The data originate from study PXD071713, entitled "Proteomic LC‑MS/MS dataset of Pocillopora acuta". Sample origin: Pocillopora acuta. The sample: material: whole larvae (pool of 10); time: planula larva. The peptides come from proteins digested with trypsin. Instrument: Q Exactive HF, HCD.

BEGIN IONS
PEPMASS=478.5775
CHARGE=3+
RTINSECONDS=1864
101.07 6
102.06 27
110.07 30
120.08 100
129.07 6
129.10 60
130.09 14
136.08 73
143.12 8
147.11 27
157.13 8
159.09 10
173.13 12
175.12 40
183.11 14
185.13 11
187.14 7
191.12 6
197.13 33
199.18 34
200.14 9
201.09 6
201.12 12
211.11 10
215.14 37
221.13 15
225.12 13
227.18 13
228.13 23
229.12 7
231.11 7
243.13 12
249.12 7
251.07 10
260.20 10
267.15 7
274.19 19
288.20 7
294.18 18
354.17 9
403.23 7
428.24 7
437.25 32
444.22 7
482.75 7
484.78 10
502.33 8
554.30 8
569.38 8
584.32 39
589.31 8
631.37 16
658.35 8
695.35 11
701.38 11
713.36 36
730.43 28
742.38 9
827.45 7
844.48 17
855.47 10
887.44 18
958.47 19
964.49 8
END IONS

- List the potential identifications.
  INTFAGEFEHLR 99%

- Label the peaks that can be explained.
  m/z 102.06: immonium E
m/z 110.07: immonium H
m/z 120.08: immonium F
m/z 175.12: y1
m/z 200.14: a2
m/z 211.11: b2-NH3
m/z 228.13: b2
m/z 288.20: y2
m/z 444.22: y7++
m/z 554.30: y4
m/z 701.38: y5
m/z 887.44: y7
m/z 958.47: y8

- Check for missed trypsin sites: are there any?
  No.

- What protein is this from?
  Elongation factor Ts, mitochondrial (pdam_00008054, A0A3M6TEA0, Pocillopora damicornis), residues 161 to 172; the same sequence is also encoded elsewhere (other genes: 1).

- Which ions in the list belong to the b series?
  b2.